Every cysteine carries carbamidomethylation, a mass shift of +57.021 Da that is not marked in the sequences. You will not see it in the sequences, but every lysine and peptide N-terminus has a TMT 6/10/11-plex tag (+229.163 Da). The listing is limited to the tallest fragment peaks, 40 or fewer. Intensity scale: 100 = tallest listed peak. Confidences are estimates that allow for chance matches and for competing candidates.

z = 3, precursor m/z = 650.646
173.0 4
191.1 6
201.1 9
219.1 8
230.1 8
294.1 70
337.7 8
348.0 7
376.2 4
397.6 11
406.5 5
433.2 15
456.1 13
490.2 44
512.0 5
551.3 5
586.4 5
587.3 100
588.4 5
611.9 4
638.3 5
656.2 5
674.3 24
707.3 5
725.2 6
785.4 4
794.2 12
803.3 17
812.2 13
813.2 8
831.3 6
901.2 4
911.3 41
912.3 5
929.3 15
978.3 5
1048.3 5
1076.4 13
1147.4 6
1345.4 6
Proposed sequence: DS(ph)GSSSVFAESPGGK
ID confidence: likely
Close rivals: DSGS(ph)SSVFAESPGGK (long shot); DSGSS(ph)SVFAESPGGK (long shot)
Species: Homo sapiens
Peak identities (best match): 173.0 [b1(2+)]; 294.1 [y4(2+)]; 337.7 [y5(2+)]; 376.2 [y1]; 433.2 [y2]; 456.1 [b7-H2O(2+)]; 490.2 [y3]; 512.0 [b2]; 587.3 [y4]; 588.4 [y4+i]; 656.2 [b4]; 674.3 [y5]; 725.2 [b5-H2O]; 785.4 [y6-H2O]; 794.2 [y14-H2O(2+)]; 803.3 [y6]; 812.2 [b6-H2O]; 813.2 [b6-H2O+i]; 831.3 [b7-H3PO4]; 911.3 [b7-H2O]; 912.3 [b7-H2O+i]; 929.3 [b7]; 978.3 [b8-H3PO4]; 1076.4 [b8]; 1147.4 [b9]; 1345.4 [b11-H2O]

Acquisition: Sample origin: Homo sapiens. Experimental condition: material: liver biopsy; clinical group: chronic hepatitis C virus infection; treatment: before and after direct-acting antiviral therapy mixed in TMT plex. The mass spectrometer was Orbitrap Fusion. Fragment tolerance: 0.5 m/z.